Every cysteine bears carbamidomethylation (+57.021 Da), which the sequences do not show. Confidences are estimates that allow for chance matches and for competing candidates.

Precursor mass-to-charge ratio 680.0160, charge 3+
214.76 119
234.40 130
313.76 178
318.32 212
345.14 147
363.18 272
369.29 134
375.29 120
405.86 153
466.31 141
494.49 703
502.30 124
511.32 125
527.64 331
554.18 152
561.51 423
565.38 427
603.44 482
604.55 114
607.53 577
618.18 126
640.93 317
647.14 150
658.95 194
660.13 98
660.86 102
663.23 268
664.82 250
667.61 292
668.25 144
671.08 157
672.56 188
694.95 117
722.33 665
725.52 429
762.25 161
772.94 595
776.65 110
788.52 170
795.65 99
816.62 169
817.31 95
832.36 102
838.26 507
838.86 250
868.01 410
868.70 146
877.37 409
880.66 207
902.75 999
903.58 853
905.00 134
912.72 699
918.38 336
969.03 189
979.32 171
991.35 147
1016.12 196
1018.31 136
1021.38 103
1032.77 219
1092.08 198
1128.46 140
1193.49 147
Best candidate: TLAYCIPVVQSLQAMESK
Reliability: 99%
Ions assigned: b16++ at 902.75, y4+ at 494.49, y16++ at 912.72, b6+ at 722.33, b14++ at 772.94, b15++ at 838.26, y5+ at 565.38, y15++ at 877.37, b8+ at 918.38, y3+ at 363.18, y12++ at 658.95, y17++ at 969.03, y3-H2O+ at 345.14, y9++ at 511.32, y9+ at 1021.38, y14++ at 795.65

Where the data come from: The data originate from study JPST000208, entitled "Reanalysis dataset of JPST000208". The analysed material came from Homo sapiens. Sample details: material: cultured cells; health: colorectal cancer; mixed cell lines: SW480 (non-metastatic) and SW620 (metastatic). Digestion enzyme: trypsin. Analysis was carried out on LTQ Orbitrap Velos. Expect fragment mass errors of up to 0.5 m/z.